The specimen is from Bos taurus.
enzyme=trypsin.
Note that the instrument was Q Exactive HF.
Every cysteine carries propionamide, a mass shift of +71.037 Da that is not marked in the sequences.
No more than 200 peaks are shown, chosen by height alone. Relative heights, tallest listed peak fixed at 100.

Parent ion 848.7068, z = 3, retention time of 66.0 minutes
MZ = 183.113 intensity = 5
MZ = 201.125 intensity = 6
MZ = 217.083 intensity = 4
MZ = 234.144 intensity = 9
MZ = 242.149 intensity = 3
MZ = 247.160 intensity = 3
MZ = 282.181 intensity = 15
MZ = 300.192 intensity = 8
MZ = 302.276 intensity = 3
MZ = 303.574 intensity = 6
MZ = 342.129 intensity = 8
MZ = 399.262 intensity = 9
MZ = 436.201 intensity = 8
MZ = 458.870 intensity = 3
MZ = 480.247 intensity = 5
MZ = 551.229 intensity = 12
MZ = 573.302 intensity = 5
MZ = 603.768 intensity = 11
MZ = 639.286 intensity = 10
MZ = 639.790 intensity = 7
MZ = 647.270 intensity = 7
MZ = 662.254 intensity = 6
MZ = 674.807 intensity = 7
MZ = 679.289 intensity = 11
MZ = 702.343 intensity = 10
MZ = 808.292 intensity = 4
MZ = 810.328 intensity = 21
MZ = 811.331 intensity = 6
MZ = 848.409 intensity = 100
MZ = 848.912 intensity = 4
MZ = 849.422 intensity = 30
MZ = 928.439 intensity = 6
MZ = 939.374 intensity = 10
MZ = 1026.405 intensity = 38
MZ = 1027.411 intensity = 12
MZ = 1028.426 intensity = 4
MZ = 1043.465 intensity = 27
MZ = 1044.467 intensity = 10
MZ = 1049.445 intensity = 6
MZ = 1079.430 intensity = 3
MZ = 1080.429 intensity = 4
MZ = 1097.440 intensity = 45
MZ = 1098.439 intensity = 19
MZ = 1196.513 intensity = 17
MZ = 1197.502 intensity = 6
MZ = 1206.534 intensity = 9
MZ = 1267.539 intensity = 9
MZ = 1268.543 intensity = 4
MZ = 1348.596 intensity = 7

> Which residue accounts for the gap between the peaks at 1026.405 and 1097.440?
The observed gap, 71.035, agrees with the residue mass of alanine (A), 71.037.

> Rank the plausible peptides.
VTVVCEPEDYAAVASEMQDSDSK, 99%

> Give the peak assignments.
183.113 (b(2)-H2O) | 201.125 (b(2)) | 217.083 (int. SE) | 234.144 (y(2)) | 242.149 (int. AAV) | 282.181 (b(3)-H2O) | 300.192 (b(3)) | 342.129 (int. PED) | 399.262 (b(4)) | 436.201 (y(4)) | 551.229 (y(5)) | 573.302 (b(5)) | 647.270 (int. PEDYAA) | 662.254 (y(6)-NH3) | 679.289 (y(6)) | 702.343 (b(6)) | 810.328 (y(7)) | 811.331 (y(7) isotope) | 928.439 (b(8)) | 939.374 (y(8)) | 1026.405 (y(9)) | 1027.411 (y(9) isotope) | 1043.465 (b(9)) | 1044.467 (b(9) isotope) | 1079.430 (y(10)-H2O) | 1080.429 (y(10)-NH3) | 1097.440 (y(10)) | 1098.439 (y(10) isotope) | 1196.513 (y(11)) | 1206.534 (b(10)) | 1267.539 (y(12)) | 1268.543 (y(12) isotope) | 1348.596 (b(12))

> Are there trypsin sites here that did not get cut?
Missed cleavages: none.

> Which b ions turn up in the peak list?
b2, b3, b4, b5, b6, b8, b9, b10 and b12.

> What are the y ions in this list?
y2, y4, y5, y6, y7, y8, y9, y10, y11 and y12.

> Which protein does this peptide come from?
Bifunctional purine biosynthesis protein ATIC (ATIC, Q0VCK0), residues 142 to 164.